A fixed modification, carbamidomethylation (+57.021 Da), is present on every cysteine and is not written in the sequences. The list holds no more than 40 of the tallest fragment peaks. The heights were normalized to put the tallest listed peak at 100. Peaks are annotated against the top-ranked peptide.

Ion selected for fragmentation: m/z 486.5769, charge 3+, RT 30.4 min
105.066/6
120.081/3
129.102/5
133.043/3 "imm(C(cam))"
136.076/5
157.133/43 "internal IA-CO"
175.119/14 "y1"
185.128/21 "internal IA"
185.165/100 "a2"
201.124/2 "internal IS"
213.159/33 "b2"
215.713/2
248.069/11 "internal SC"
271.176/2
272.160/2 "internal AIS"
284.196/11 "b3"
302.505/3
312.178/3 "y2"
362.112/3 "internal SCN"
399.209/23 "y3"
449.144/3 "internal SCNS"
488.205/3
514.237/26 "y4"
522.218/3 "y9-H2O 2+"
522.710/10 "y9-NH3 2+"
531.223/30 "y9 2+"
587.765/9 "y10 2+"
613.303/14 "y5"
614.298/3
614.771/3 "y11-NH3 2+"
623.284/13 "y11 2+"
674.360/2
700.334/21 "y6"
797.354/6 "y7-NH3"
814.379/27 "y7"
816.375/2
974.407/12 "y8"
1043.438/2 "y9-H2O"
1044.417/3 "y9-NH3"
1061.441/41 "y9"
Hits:
1. VIAISCNSVDSHR (high)
Monoisotopic mass: 1456.7093 Da
Error: -0.3 ppm
Intensity explained: 93%
Organism: Nasonia vitripennis
Order taken from the database: V1-I2

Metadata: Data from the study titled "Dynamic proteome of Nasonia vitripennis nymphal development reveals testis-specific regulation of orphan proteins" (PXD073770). The sample analysed here came from Nasonia vitripennis. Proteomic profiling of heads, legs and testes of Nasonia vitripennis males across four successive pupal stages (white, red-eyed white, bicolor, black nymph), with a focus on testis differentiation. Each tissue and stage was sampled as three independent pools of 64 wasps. The proteins underwent trypsin digestion. Acquisition was done on Q Exactive HF.